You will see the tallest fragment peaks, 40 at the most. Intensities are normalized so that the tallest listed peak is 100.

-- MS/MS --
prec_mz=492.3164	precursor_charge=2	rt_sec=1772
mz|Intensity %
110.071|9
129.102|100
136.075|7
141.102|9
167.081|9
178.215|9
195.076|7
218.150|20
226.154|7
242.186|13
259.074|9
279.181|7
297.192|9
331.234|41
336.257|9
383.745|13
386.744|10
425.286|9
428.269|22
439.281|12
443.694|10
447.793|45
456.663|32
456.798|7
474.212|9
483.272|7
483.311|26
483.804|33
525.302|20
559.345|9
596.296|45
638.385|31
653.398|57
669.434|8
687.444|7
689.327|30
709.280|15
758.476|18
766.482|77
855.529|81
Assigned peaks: [(855.529, "y8"), (766.482, "b7"), (653.398, "b6"), (447.793, "b8 2+"), (331.234, "y3"), (483.804, "precursor-NH3 2+"), (638.385, "internal PAKIDL"), (483.311, "precursor-H2O 2+"), (428.269, "y8 2+"), (525.302, "internal PAKID"), (218.150, "y2"), (758.476, "y7"), (383.745, "b7 2+"), (242.186, "internal KI"), (439.281, "b8-NH3 2+"), (559.345, "y5"), (297.192, "b3"), (425.286, "b4"), (669.434, "y6-H2O"), (226.154, "b2"), (687.444, "y6"), (279.181, "b3-H2O")]
Proposed peptides:
1. KPAKIDLKA	50%
2. KPAKLDLKA	50%
I/L variants: identical fragment masses.

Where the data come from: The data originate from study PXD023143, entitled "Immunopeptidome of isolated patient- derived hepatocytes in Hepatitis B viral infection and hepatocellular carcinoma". Biological source: Homo sapiens. Conditions of this sample: extract: HLA-I bound peptides (immunoprecipitation). Measurement was carried out with no protease digestion. Spectra from Orbitrap Fusion Lumos, fragmentation method HCD.